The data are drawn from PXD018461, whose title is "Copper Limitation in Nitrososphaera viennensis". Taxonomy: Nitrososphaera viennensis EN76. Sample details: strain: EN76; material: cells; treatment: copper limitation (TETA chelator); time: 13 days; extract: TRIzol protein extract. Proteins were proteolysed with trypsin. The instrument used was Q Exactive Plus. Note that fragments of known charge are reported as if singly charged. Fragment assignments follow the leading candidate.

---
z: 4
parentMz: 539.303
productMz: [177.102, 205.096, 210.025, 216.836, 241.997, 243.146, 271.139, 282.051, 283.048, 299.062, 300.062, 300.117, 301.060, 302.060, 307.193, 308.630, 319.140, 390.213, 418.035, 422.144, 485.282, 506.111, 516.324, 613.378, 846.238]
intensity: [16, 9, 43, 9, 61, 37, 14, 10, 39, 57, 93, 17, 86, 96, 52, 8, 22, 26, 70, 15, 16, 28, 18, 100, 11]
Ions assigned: y6+ (613.378); y6++ (307.193); b4+ (319.140); y5+ (516.324); int PSD (300.117); a2+ (177.102); int GGGV (271.139); b2+ (205.096)
Candidate: FGGGVPSDIDKLLELPGVGRK (prob. 0.60); or something else (prob. 0.40)